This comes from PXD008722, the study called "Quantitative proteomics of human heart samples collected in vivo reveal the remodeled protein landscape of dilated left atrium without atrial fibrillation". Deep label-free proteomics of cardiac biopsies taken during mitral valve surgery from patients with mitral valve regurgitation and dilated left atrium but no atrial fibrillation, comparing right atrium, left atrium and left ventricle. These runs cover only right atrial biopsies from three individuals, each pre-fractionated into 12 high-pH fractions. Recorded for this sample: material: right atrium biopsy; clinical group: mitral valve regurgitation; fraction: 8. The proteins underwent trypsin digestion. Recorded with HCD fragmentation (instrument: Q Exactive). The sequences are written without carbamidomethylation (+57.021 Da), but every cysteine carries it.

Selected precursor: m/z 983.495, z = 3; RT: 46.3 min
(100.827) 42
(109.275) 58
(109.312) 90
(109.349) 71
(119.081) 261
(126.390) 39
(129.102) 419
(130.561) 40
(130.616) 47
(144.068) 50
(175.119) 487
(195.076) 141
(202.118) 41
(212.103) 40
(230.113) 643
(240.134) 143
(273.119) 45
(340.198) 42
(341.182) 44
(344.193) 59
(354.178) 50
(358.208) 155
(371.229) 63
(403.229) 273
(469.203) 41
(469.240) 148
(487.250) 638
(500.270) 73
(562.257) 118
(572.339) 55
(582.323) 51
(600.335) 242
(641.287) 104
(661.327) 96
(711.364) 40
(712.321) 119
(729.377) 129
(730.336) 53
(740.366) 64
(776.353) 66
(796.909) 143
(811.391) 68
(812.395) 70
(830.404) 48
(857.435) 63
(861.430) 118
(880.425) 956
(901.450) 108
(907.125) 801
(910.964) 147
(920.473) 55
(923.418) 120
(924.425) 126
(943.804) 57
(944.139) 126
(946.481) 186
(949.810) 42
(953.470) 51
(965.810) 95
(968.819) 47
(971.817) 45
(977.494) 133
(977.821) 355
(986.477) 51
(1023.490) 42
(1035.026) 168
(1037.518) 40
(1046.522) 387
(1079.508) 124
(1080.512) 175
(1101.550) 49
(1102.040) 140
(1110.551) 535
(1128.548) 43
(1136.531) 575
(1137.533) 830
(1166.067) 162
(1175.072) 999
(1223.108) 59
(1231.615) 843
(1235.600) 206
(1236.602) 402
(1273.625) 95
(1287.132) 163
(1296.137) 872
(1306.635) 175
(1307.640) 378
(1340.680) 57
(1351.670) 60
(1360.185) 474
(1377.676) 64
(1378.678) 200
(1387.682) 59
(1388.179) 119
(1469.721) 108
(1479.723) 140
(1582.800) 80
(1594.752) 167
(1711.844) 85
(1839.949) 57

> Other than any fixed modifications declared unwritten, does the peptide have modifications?
No modifications to list.

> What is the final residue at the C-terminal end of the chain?
R, arginine.

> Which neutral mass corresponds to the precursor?
2947.463 Da, found by subtracting 1.00728 from the m/z and multiplying the difference by 3.

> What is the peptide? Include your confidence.
1. TQKEIEQEAAVELSQLRDPQHDLDR - almost certain, 99%

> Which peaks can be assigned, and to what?
ion	m/z
y1	175.119
y3^2	202.118
b2-H2O	212.103
b2	230.113
y2-NH3	273.119
b3-H2O	340.198
b3-NH3	341.182
b3	358.208
int. KEI	371.229
y3	403.229
b4-H2O	469.240
b4	487.250
int. KEIE	500.270
a5	572.339
b5-H2O	582.323
b5	600.335
b6-H2O	711.364
b6	729.377
y12^2	740.366
y13^2	796.909
b7	857.435
y14^2	861.430
y7	880.425
y23^3	907.125
y15^2	910.964
y16^2	946.481
y24^3	949.810
parent-H2O^3	977.494
parent-NH3^3	977.821
b8	986.477
b18^2	1035.026
y18-H2O^2	1037.518
y18^2	1046.522
y19-H2O^2	1101.550
y19-NH3^2	1102.040
y19^2	1110.551
b10	1128.548
y20-H2O^2	1166.067
y20^2	1175.072
y21-NH3^2	1223.108
y21^2	1231.615
b22^2	1273.625
y22-H2O^2	1287.132
y22^2	1296.137
y23-NH3^2	1351.670
y23^2	1360.185
b24-H2O^2	1378.678
b24^2	1387.682
b24^2 13C	1388.179
y12	1479.723
Likely also present: GTGGVDTAAVGGVFDVSNADR, charge 2, m/z 982.97; its peaks: y5 562.257, y6 661.327, b9 730.336, y7 776.353, y8 923.418, y10 1079.508, y11 1136.531, y12 1235.600, y13 1306.635, y14 1377.676